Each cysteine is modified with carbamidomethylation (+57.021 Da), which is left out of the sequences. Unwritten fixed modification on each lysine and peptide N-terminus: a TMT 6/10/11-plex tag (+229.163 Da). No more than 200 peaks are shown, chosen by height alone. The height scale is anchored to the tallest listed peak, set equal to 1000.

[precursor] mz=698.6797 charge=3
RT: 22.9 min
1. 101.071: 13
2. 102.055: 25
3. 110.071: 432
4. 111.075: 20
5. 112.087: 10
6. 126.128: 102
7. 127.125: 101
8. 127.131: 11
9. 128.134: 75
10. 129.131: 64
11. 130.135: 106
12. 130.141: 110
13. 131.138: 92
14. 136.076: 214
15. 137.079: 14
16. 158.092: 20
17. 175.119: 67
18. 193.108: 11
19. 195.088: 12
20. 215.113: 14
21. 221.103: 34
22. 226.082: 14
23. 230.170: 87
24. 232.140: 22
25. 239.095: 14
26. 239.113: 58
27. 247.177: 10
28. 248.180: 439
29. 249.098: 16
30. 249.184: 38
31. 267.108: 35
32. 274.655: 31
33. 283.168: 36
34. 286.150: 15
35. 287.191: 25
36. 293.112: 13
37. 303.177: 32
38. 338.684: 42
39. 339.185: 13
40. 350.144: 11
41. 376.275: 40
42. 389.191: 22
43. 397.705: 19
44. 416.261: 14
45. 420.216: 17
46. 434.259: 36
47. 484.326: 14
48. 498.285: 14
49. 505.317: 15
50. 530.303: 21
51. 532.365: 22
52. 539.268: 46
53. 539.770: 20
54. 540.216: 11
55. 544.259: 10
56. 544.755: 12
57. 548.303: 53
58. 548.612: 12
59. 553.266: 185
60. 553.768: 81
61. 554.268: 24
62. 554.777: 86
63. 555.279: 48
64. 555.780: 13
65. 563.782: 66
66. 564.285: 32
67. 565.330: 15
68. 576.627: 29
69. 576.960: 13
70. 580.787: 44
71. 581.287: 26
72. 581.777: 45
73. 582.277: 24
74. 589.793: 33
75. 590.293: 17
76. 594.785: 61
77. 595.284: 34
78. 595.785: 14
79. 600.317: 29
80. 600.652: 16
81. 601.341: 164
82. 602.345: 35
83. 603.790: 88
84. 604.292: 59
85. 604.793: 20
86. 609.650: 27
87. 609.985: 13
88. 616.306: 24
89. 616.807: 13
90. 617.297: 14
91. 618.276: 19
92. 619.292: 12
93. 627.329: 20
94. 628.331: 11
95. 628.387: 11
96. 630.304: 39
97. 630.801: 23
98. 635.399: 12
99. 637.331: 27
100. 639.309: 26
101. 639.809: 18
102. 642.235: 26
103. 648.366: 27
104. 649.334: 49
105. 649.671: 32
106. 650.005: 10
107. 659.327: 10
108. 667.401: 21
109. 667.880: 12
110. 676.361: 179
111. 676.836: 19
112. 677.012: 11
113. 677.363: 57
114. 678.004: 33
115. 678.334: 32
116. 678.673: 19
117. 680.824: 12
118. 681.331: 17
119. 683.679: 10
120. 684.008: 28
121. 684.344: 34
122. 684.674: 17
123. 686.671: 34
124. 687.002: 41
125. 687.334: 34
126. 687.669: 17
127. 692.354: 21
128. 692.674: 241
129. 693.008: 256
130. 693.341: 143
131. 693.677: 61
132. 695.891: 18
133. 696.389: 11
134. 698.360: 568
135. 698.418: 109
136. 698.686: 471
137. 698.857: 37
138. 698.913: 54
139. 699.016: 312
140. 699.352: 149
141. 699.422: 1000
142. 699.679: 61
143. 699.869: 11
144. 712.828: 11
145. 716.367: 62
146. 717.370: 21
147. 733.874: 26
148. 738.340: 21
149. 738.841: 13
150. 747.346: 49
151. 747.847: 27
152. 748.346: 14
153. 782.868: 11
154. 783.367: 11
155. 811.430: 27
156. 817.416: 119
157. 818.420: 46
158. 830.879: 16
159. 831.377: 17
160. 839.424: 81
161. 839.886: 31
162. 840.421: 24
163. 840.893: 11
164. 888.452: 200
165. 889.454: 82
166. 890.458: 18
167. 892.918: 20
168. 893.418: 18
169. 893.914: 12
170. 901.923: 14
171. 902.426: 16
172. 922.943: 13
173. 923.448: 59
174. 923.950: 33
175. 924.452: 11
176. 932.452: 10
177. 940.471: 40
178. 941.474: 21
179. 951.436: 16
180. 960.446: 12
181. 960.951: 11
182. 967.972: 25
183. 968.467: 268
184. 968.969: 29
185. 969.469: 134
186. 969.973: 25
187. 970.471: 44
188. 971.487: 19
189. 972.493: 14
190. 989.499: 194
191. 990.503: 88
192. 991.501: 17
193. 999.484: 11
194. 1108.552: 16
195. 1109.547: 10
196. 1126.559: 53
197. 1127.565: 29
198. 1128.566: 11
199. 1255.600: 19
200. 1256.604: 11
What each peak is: 175.119 -> y1, 232.140 -> y2, 303.177 -> y3, 416.261 -> y4, 530.303 -> y5, 601.341 -> y6, 716.367 -> y7, 817.416 -> y8, 888.452 -> y9, 989.499 -> y10, 1126.559 -> y11, 563.782 -> y11^2, 1255.600 -> y12, 830.879 -> y15^2, 287.191 -> b1, 434.259 -> b2, 548.303 -> b3, 676.361 -> b4, 839.424 -> b5, 968.467 -> b6, 553.266 -> b7^2, 603.790 -> b8^2, 639.309 -> b9^2, 747.346 -> b11^2, 782.868 -> b12^2, 839.886 -> b13^2, 158.092 -> y1-NH3, 215.113 -> y2-NH3, 286.150 -> y3-NH3, 971.487 -> y10-H2O, 1108.552 -> y11-H2O, 554.777 -> y11-H2O^2, 951.436 -> b6-NH3, 544.259 -> b7-H2O^2, 544.755 -> b7-NH3^2, 594.785 -> b8-H2O^2, 630.304 -> b9-H2O^2, 680.824 -> b10-H2O^2, 738.340 -> b11-H2O^2, 922.943 -> b15-H2O^2, 648.366 -> a4, 811.430 -> a5, 940.471 -> a6, 692.674 -> prec-H2O^3, 221.103 -> internal HT-H2O, 239.113 -> internal HT, 249.098 -> internal EH-H2O, 267.108 -> internal EH, 293.112 -> internal YE, 101.071 -> Imm-Q, 102.055 -> Imm-E, 110.071 -> Imm-H, 112.087 -> Imm-R-NH3, 136.076 -> Imm-Y, 230.170 -> cleaved tag, 126.128 -> tag reporter, 127.125 -> tag reporter, 127.131 -> tag reporter, 128.134 -> tag reporter, 129.131 -> tag reporter, 130.135 -> tag reporter, 130.141 -> tag reporter, 131.138 -> tag reporter, 111.075 -> Imm-H iso1, 137.079 -> Imm-Y iso1, 553.768 -> b7^2 iso1, 554.268 -> b7^2 iso2, 555.279 -> y11-H2O^2 iso1, 555.780 -> y11-H2O^2 iso2, 564.285 -> y11^2 iso1, 595.284 -> b8-H2O^2 iso1, 595.785 -> b8-H2O^2 iso2, 602.345 -> y6 iso1, 604.292 -> b8^2 iso1, 604.793 -> b8^2 iso2, 630.801 -> b9-H2O^2 iso1, 639.809 -> b9^2 iso1, 677.363 -> b4 iso1, 681.331 -> b10-H2O^2 iso1, 693.008 -> prec-H2O^3 iso1, 693.341 -> prec-H2O^3 iso2, 693.677 -> prec-H2O^3 iso3, 717.370 -> y7 iso1, 738.841 -> b11-H2O^2 iso1, 747.847 -> b11^2 iso1, 748.346 -> b11^2 iso2, 783.367 -> b12^2 iso1, 818.420 -> y8 iso1, 831.377 -> y15^2 iso1, 840.421 -> b5 iso1, 889.454 -> y9 iso1, 890.458 -> y9 iso2, 941.474 -> a6 iso1, 969.469 -> b6 iso1, 970.471 -> b6 iso2, 972.493 -> y10-H2O iso1, 990.503 -> y10 iso1, 991.501 -> y10 iso2, 1109.547 -> y11-H2O iso1, 1127.565 -> y11 iso1, 1128.566 -> y11 iso2, 1256.604 -> y12 iso1
Proposed sequence: GFNQYEHTATDANLAGR, 0.99
Modified residues: only the fixed ones
Formula: C87[13C]4H137N26[15N]O30
Theoretical neutral mass: 2093.0129 Da
Share of listed intensity explained: 54%
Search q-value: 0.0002
Precursor neutral mass: 2093.017 Da

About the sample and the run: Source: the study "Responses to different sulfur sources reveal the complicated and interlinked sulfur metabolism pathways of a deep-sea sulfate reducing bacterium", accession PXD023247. The biological material was derived from Oceanidesulfovibrio marinus. Protease: trypsin. Acquired on Q Exactive Plus with HCD.